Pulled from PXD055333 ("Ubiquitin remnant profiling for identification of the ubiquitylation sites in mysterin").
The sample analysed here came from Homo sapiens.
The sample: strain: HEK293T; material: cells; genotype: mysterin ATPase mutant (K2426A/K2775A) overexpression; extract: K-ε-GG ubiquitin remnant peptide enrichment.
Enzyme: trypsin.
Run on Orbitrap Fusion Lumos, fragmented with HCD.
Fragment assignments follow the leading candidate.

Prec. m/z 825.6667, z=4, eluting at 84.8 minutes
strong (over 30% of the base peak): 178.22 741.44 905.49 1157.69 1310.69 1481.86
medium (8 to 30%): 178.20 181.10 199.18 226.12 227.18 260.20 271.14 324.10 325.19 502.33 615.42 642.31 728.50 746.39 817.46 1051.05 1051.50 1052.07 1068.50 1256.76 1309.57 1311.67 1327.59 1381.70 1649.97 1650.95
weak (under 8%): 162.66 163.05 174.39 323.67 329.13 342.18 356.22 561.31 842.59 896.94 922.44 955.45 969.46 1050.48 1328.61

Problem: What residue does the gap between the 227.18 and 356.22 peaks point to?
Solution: Taking the difference yields 129.04, in agreement with glutamate (E), residue mass 129.04.

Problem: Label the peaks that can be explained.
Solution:
| m/z | ion |
|---|---|
| 260.20 | y2+ |
| 502.33 | y3+ |
| 615.42 | y4+ |
| 728.50 | y5+ |
| 1157.69 | y9+ |
| 1256.76 | y10+ |
| 1481.86 | y12+ |
| 741.44 | y12++ |
| 1649.97 | y14+ |
| 905.49 | y15++ |
| 1051.05 | y18++ |
| 227.18 | b2+ |
| 356.22 | b3+ |
| 642.31 | b7+ |
| 1068.50 | b12+ |
| 1327.59 | b15+ |
| 1050.48 | b12-H2O+ |
| 1309.57 | b15-H2O+ |
| 199.18 | a2+ |
| 226.12 | PQ internal |
| 324.10 | YC[+57.0215] internal |
| 325.19 | PQV internal |
| 329.13 | C[+57.0215]PA internal |

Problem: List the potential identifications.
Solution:
- LLEGDGGPNTGGMGAYC[+57.0215]PAPQVSNDLLLK[+114.0429]IK (secure)

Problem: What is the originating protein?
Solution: Trifunctional purine biosynthetic protein adenosine-3 (GART, P22102), residues 221 to 251.